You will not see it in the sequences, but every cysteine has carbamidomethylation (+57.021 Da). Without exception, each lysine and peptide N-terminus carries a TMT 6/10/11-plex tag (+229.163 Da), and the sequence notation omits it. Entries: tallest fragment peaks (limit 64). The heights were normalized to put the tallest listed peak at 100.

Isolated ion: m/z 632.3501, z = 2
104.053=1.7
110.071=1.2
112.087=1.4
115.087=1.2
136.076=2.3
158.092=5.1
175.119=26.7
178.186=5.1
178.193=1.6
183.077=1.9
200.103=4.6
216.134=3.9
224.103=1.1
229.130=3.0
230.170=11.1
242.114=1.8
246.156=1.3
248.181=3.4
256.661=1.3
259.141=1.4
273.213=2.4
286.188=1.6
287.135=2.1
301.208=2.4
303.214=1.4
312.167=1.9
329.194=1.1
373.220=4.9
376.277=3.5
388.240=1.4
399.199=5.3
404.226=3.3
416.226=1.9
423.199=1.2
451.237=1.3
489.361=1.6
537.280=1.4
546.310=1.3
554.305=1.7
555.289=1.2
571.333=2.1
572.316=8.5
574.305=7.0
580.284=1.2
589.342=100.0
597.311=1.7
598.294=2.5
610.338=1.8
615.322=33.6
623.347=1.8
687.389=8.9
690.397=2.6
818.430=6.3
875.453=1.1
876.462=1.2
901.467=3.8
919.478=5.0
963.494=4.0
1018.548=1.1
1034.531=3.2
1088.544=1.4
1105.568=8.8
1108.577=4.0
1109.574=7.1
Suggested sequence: ASGELMTVAR
Chance of being right: 99%
Lower-ranked matches: -
Modifications: only the fixed ones; Error: +0.1 ppm; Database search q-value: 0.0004; Source protein: Glutamate--cysteine ligase catalytic subunit (GCLC, P48506); Residues: 566-575; Observed mass: 1262.686 Da; Residues whose order the peaks leave open: G3-E4
Matched peaks:
175.119 y1
246.156 y2
690.397 y6
876.462 y8
963.494 y9
301.208 b1
388.240 b2
574.305 b4
687.389 b5
818.430 b6
919.478 b7
1018.548 b8
158.092 y1-17
229.130 y2-17
901.467 b7-18
273.213 a1
546.310 a4
623.347 parent-18^2+
104.053 imm(M)
112.087 imm(R-17)
230.170 whole tag

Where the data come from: Sampled organism(s): Homo sapiens. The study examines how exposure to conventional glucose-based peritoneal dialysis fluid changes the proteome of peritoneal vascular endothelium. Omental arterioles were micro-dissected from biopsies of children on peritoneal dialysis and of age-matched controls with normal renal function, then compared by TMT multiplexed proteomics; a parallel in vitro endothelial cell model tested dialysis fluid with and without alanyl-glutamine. The peptides come from proteins digested with trypsin. Acquired on Q Exactive with HCD.